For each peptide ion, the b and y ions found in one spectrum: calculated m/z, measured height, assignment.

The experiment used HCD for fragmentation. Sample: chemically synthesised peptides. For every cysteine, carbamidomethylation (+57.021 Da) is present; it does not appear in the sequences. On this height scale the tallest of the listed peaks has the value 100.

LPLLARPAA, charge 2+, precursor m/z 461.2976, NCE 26
211.144 = 22 "b2"
258.145 = 2 "y3"
324.228 = 9 "b3"
356.229 = 2 "y7^2"
404.756 = 100 "y8^2"
414.246 = 3 "y4"
437.312 = 2 "b4"
485.283 = 21 "y5"
598.367 = 40 "y6"
664.450 = 2 "b6"
711.451 = 39 "y7"
808.504 = 13 "y8"

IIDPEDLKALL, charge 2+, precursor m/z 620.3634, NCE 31
132.102 = 17 "y1"
227.175 = 70 "b2"
245.186 = 9 "y2"
342.202 = 46 "b3"
444.318 = 35 "y4"
449.766 = 83 "y8^2"
507.279 = 15 "y9^2"
557.402 = 20 "y5"
672.429 = 14 "y6"
683.325 = 9 "b6"
801.472 = 11 "y7"
898.524 = 100 "y8"
995.541 = 26 "b9"
1013.551 = 57 "y9"
1126.635 = 8 "y10"

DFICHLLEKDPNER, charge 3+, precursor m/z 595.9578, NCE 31
175.119 = 8 "y1"
258.132 = 8 "y4^2"
263.103 = 35 "b2"
315.646 = 2 "y5^2"
376.187 = 5 "b3"
379.693 = 7 "y6^2"
418.204 = 3 "y3"
444.215 = 3 "y7^2"
500.757 = 6 "y8^2"
515.257 = 100 "y4"
536.217 = 2 "b4"
557.299 = 9 "y9^2"
578.795 = 3 "b9^2"
625.828 = 28 "y10^2"
630.284 = 20 "y5"
636.308 = 14 "b10^2"
673.276 = 6 "b5"
705.843 = 72 "y11^2"
758.379 = 15 "y6"
762.385 = 63 "y12^2"
786.360 = 11 "b6"
835.920 = 2 "y13^2"
887.422 = 14 "y7"
899.444 = 6 "b7"
1000.506 = 18 "y8"
1028.487 = 7 "b8"
1113.590 = 9 "y9"
1250.649 = 2 "y10"

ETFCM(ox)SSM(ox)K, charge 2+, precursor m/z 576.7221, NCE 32
147.113 = 46 "y1"
231.098 = 18 "b2"
294.148 = 22 "y2"
381.180 = 32 "y3"
388.143 = 38 "y6^2"
461.677 = 63 "y7^2"
468.212 = 81 "y4"
512.201 = 7 "y8^2"
615.248 = 68 "y5"
775.278 = 100 "y6"
922.347 = 30 "y7"